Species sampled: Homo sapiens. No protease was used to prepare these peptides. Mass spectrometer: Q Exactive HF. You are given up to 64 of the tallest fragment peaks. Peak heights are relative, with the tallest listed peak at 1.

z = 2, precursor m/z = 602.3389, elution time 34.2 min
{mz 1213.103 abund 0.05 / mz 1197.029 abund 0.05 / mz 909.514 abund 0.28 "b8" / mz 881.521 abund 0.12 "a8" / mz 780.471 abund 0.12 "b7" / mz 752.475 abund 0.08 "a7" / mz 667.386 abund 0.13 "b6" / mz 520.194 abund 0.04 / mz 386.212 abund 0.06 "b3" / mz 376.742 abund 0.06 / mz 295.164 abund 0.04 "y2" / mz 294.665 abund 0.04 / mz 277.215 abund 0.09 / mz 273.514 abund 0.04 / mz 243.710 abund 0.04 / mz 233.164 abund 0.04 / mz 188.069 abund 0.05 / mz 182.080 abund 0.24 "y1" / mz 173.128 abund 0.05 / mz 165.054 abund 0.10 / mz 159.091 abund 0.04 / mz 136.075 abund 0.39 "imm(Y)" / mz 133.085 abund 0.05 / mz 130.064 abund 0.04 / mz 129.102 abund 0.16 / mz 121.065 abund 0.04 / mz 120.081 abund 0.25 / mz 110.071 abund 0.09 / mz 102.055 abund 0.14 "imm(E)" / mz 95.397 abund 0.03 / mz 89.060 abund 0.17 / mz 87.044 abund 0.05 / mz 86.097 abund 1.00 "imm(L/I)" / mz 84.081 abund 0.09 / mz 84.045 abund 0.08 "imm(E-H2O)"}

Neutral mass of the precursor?
Neutral mass = 2 × (m/z − 1.00728) = 1202.663 Da.

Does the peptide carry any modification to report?
No, nothing to report.

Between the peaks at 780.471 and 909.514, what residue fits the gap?
Observed difference: 129.043. Matching residue: glutamate (E). Residue mass: 129.043.

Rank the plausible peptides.
TQRPIALELY
How sure: 99%

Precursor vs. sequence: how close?
Theory gives m/z 602.3402; the error is then -2.2 ppm.

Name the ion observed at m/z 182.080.
Ion y1 is the peak at m/z 182.080: the last residue (Y), charge 1+.

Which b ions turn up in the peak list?
b3, b6, b7 and b8.

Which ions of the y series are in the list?
y1 and y2.